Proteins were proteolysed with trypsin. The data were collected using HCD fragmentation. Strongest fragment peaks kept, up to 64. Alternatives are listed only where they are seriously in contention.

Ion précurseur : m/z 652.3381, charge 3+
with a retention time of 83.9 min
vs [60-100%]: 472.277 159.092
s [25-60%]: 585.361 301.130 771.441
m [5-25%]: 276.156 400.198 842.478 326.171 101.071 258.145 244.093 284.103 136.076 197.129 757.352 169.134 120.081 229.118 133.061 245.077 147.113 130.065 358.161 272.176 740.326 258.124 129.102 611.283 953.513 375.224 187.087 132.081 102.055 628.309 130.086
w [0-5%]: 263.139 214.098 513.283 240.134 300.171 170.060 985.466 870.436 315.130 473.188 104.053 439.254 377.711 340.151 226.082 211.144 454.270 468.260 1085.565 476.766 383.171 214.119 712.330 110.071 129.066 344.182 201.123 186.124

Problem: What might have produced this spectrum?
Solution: {"WNVLDELDQAWLPVEK": "firm"}

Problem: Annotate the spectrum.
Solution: Imm-Q (101.071); Imm-E (102.055); y(1)-H2O (129.102); y(1)-NH3 (130.086); y(1) (147.113); Imm-W (159.092); int PV-CO (169.134); int NV-CO (186.124); int PV (197.129); int LD-CO (201.123); int LP (211.144); int NV (214.119); int LD (229.118); int DQ (244.093); int DE (245.077); int AW (258.124); y(2)-H2O (258.145); int WL-CO (272.176); y(2) (276.156); b(2)-NH3 (284.103); int WL (300.171); b(2) (301.130); int DQA (315.130); int PVE (326.171); int LDE-H2O (340.151); int LDE (358.161); y(3) (375.224); y(6)-NH3++ (377.711); b(3)-NH3 (383.171); b(3) (400.198); int LPVE (439.254); y(4)-H2O (454.270); int AWLP (468.260); y(4) (472.277); int DELD (473.188); y(8)-H2O++ (476.766); b(4) (513.283); y(5) (585.361); b(5)-NH3 (611.283); b(5) (628.309); b(6)-NH3 (740.326); b(6) (757.352); y(6) (771.441); y(7) (842.478); b(7) (870.436); y(8)-NH3 (953.513); b(8) (985.466); y(9) (1085.565)

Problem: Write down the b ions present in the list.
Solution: b2, b3, b4, b5, b6, b7 and b8.